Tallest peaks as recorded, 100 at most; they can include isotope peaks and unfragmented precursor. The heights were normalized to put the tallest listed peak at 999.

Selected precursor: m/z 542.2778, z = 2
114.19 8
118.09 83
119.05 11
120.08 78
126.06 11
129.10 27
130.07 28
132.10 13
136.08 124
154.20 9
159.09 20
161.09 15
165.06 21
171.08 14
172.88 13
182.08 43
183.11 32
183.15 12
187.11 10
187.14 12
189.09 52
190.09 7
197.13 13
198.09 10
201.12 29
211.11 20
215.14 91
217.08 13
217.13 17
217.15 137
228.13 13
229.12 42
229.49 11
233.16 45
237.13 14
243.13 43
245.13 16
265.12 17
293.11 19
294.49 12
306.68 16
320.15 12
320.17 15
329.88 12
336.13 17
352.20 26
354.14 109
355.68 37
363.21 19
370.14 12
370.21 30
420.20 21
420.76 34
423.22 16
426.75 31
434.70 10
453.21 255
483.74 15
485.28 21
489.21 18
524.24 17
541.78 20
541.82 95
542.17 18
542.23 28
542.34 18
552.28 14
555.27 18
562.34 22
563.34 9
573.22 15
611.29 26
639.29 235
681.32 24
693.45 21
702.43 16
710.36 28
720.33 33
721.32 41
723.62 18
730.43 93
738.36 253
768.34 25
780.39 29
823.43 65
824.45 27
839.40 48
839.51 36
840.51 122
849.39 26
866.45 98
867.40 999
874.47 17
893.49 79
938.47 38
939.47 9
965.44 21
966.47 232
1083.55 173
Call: SEHVWVEVV
Confidence in the match: confident, 99%
Modifications: none; Formula: C50H74N12O15; Theoretical neutral mass: 1082.5397 Da; Cleavages seen: 7 of 8; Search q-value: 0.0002; Protein: Protein-arginine deiminase type-2 (PADI2, Q9Y2J8); Protein positions: 45-53; Taxon: Homo sapiens; Stretches of unproven order: S1-E2
Assignments:
118.09 y1
159.09 imm. W
189.09 a2
190.09 a2 isotope
201.12 internal VE-CO
211.11 internal VE-H2O
217.08 b2
217.15 y2
229.12 internal VE
237.13 internal HV
320.15 b5++
336.13 b3-H2O
354.14 b3
423.22 internal HVW
453.21 b4
483.74 b8++
611.29 a5
639.29 b5
710.36 a6
738.36 b6
839.40 a7
849.39 b7-H2O
867.40 b7
938.47 a8
939.47 a8 isotope
966.47 b8
1083.55 p

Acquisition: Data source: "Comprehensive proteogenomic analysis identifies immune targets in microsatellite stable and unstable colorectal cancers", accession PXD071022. Source species: Homo sapiens. Sample details: material: primary tumor tissue (large intestine); clinical group: mucinous adenocarcinoma; extract: HLA class I peptides (W6/32 immunoprecipitation). The workflow contained no protease digestion step. Run on Orbitrap Ascend.